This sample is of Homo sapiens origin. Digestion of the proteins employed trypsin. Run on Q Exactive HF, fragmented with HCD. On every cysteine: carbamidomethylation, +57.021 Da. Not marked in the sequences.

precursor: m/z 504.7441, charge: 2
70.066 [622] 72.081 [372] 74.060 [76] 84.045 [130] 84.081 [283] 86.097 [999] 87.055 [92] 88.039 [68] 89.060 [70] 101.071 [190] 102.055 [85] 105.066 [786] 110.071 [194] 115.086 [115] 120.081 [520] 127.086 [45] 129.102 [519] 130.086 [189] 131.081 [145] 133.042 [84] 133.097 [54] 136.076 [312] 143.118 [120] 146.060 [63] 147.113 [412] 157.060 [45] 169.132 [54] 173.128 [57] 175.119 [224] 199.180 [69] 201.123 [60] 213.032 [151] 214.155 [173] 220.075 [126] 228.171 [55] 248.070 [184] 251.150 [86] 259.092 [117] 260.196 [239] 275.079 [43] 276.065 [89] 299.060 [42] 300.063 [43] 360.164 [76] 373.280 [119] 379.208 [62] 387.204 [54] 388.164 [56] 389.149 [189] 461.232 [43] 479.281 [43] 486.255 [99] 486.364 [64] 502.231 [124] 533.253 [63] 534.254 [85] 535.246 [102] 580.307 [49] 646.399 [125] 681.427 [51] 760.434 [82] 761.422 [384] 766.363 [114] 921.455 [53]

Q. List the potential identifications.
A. SCN[Deamidated]CLLLK, probability 99%

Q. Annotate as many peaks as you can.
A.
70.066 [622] [n/a] 72.081 [372] [n/a] 74.060 [76] [n/a] 84.045 [130] [n/a] 84.081 [283] [K-NH3 immonium] 86.097 [999] [L/I immonium] 87.055 [92] [n/a] 88.039 [68] [n/a] 89.060 [70] [n/a] 101.071 [190] [n/a] 102.055 [85] [n/a] 105.066 [786] [n/a] 110.071 [194] [n/a] 115.086 [115] [n/a] 120.081 [520] [n/a] 127.086 [45] [n/a] 129.102 [519] [y1-H2O] 130.086 [189] [y1-NH3] 131.081 [145] [n/a] 133.042 [84] [C(cam) immonium] 133.097 [54] [n/a] 136.076 [312] [n/a] 143.118 [120] [n/a] 146.060 [63] [n/a] 147.113 [412] [y1] 157.060 [45] [n/a] 169.132 [54] [n/a] 173.128 [57] [n/a] 175.119 [224] [n/a] 199.180 [69] [n/a] 201.123 [60] [n/a] 213.032 [151] [n/a] 214.155 [173] [n/a] 220.075 [126] [a2] 228.171 [55] [n/a] 248.070 [184] [b2] 251.150 [86] [n/a] 259.092 [117] [n/a] 260.196 [239] [y2] 275.079 [43] [n/a] 276.065 [89] [n/a] 299.060 [42] [n/a] 300.063 [43] [n/a] 360.164 [76] [n/a] 373.280 [119] [y3] 379.208 [62] [n/a] 387.204 [54] [internal-CLL] 388.164 [56] [n/a] 389.149 [189] [internal-N[Deamidated]CL] 461.232 [43] [y7++] 479.281 [43] [n/a] 486.255 [99] [n/a] 486.364 [64] [y4] 502.231 [124] [internal-N[Deamidated]CLL] 533.253 [63] [n/a] 534.254 [85] [n/a] 535.246 [102] [n/a] 580.307 [49] [n/a] 646.399 [125] [y5] 681.427 [51] [n/a] 760.434 [82] [n/a] 761.422 [384] [y6] 766.363 [114] [n/a] 921.455 [53] [y7]